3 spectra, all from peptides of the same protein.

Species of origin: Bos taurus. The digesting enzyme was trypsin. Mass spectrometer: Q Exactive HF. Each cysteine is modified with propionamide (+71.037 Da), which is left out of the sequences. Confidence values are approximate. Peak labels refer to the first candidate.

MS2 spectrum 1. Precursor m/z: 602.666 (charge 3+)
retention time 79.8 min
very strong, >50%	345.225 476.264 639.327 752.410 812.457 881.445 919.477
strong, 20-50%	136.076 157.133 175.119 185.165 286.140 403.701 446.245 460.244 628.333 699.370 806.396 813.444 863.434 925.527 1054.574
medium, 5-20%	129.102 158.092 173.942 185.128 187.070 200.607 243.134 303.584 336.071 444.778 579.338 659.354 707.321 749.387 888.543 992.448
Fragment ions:
ion	m/z
immonium Y	136.08
a2+	157.13
y1-NH3+	158.09
y1+	175.12
b2+	185.13
int. LE	243.13
y3+	345.23
y4+	476.26
y5+	639.33
b7+	699.37
y6+	752.41
b8+	812.46
y7-H2O+	863.43
y7+	881.45
b9+	925.53
b10+	1054.57
Peptide candidates: {"AIGKVDDLLELYMGIR": "99%"}

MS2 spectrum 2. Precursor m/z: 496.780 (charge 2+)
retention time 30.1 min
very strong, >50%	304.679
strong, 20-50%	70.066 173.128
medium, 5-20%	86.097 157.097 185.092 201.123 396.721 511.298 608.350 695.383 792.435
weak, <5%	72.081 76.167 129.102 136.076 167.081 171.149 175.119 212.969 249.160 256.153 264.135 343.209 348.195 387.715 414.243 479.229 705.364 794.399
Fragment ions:
ion	m/z
immonium P	70.07
immonium L/I	86.10
int. PS-CO	157.10
int. PS-H2O	167.08
a2+	173.13
y1+	175.12
int. PS	185.09
b2+	201.12
y5++	256.15
y6++	304.68
y3+	343.21
y7++	348.20
y8-H2O++	387.72
y8++	396.72
y4+	414.24
y5+	511.30
y6+	608.35
y7+	695.38
y8+	792.44
Peptide candidates: {"SLPSPPAPAR": "99%"}

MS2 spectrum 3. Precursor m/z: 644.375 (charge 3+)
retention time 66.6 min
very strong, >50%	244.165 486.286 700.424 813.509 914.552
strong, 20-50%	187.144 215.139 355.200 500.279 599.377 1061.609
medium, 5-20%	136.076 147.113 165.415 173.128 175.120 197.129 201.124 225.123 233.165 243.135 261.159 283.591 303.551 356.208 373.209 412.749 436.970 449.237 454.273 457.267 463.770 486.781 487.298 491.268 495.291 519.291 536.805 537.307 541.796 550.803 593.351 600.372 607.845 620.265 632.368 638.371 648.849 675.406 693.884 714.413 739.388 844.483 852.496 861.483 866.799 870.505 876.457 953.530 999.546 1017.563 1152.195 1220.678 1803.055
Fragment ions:
ion	m/z
y1+	147.11
a2+	215.14
b2-H2O+	225.12
int. LF-CO	233.17
b2+	243.14
y2+	244.17
int. LF	261.16
y3-H2O+	355.20
y3+	373.21
int. TLIE	457.27
y4+	486.29
b8-H2O++	500.28
b9-H2O++	550.80
y5+	599.38
b10-NH3++	607.85
precursor-H2O+++	638.37
y6+	700.42
b12-H2O++	714.41
y7+	813.51
b14++	844.48
b7+	870.51
y8+	914.55
b8-H2O+	999.55
b8+	1017.56
Peptide candidates: {"ELKKEELFTLTLIEPK": "99%"}

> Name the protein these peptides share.
PDZ domain-containing protein GIPC2 (GIPC2, Q1JQD4).

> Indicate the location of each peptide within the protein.
SLPSPPAPAR (31-40), ELKKEELFTLTLIEPK (184-199), AIGKVDDLLELYMGIR (246-261).

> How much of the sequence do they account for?
covered=42; length=313 residues; coverage=13%